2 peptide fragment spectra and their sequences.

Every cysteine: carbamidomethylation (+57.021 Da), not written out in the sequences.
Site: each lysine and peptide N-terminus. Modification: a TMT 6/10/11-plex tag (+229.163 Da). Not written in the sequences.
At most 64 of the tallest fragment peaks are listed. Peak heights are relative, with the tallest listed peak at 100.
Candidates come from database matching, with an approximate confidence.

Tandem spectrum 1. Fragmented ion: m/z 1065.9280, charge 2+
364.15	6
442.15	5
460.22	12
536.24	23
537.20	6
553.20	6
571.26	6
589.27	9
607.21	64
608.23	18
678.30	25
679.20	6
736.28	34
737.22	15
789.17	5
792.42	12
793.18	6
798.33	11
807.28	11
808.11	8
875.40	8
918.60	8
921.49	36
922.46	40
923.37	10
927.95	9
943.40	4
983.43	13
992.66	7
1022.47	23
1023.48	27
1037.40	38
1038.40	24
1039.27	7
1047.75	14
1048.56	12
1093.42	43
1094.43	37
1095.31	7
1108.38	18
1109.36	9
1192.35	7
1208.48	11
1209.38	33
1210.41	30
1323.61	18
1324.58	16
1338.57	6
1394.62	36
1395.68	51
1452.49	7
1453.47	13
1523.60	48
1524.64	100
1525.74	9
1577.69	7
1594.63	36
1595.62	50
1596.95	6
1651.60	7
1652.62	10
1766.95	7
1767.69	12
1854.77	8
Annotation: y3 +SEE (364.15), y5 +GD (536.24), y6 +A (607.21), y7 +E (736.28), y8 +A (807.28), y9 +D (922.46), y10 +D (1037.40), y11 +A (1108.38), y12 +T (1209.38), y13 +E (1338.57), y14 +N (1452.49), y15 +A (1523.60), b2 +DD (460.22), b4 +FA (678.30), b5 +N (792.42), b6 +E (921.49), b7 +T (1022.47), b8 +A (1093.42), b9 +D (1208.48), b10 +D (1323.61), b11 +A (1394.62), b13 +EA (1594.63), b14 +G (1651.60), y8-H2O (789.17), y16-H2O (1652.62), y17-H2O (1767.69), b2-H2O (442.15), b3-H2O (589.27), b13-NH3 (1577.69), y5 isotope (537.20), y6 isotope (608.23), b4 isotope (679.20), y7 isotope (737.22), y9 isotope (923.37), y10 isotope (1038.40), b8 isotope (1094.43), y11 isotope (1109.36), y12 isotope (1210.41), b10 isotope (1324.58)
Likeliest peptide: DDFANETADDAEAGDSEE as its M+1 isotope
Estimated confidence: 99%
Order taken from the database: D1-D2, S16-E18

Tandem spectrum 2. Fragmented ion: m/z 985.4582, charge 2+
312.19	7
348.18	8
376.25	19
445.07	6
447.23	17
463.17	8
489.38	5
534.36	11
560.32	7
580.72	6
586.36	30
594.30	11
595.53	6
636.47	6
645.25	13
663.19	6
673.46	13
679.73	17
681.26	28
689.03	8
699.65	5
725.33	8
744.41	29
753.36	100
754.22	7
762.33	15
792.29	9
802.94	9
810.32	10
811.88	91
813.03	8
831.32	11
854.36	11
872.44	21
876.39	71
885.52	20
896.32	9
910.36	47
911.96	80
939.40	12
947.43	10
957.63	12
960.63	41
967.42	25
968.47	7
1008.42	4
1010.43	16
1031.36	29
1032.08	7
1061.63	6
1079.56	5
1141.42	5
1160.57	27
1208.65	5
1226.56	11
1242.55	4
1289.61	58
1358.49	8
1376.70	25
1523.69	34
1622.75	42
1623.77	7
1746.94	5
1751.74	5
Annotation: y3 +EAE (348.18), y4 +V (447.23), y5 +F (594.30), y6 +S (681.26), y7 +E (810.32), y8 +E (939.40), y9 +A (1010.43), y11 +SQ(deam) (1226.56), b3 +SQD (560.32), b4 +L (673.46), b5 +A (744.41), b6 +S (831.32), b7 +Q(deam) (960.63), b9 +AE (1160.57), b10 +E (1289.61), b11 +S (1376.70), b12 +F (1523.69), b13 +V (1622.75), b14 +E (1751.74), y6-H2O (663.19), y7-H2O (792.29), b11-H2O (1358.49), b13 isotope (1623.77)
Likeliest peptide: SQDLASQ(deam)AEESFVEAE
Estimated confidence: 99%
Error: +0.8 ppm
Order taken from the database: S1-D3, A15-E16

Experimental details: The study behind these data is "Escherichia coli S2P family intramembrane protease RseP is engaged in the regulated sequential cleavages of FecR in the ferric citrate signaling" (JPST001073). Biological source: Escherichia coli. Mid-log cells in L broth with glucose, IPTG, cAMP at 30 °C; membranes by ultracentrifugation, PTS solubilisation, Lys-C/trypsin digestion, TMT 6-plex labelling, SCX StageTip fractionation; nanoLC C18, Orbitrap Fusion Lumos SPS-MS3. The digesting enzyme was trypsin. Low-resolution MS/MS; allow 0.5 m/z on fragment masses.